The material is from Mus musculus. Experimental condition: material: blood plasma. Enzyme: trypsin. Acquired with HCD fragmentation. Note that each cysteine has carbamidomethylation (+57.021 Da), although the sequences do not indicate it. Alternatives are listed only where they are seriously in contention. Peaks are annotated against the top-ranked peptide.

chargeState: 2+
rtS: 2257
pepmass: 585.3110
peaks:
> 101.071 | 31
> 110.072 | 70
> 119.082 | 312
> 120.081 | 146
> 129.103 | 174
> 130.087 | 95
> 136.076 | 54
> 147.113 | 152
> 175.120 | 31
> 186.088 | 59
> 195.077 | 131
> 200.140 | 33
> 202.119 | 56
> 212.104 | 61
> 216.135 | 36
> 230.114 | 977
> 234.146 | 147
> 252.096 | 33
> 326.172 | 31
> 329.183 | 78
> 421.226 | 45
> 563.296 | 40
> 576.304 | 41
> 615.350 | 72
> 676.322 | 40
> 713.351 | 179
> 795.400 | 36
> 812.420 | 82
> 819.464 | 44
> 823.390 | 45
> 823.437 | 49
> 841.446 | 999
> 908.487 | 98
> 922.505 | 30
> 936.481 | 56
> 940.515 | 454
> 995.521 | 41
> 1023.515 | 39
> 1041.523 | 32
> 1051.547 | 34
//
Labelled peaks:
ion	m/z
imm. Q	101.07
imm. F	120.08
y1-H2O	129.10
y1-NH3	130.09
y1	147.11
a2	202.12
b2-H2O	212.10
y2-H2O	216.14
b2	230.11
y2	234.15
b3	329.18
y7 2+	421.23
p-H2O 2+	576.30
y7-H2O	823.44
y7	841.45
a8	908.49
y8-H2O	922.51
b8	936.48
y8	940.52
a9	995.52
b9	1023.52
y9-NH3	1051.55
Ranked matches:
1. TQVPEVFLSK and a sodium ion in place of a proton (+21.982 Da), position not fixed by the fragments [90%]
Protein match: Vitamin D-binding protein (Gc, P21614) | Residues: 354-363 | Taxon: Mus musculus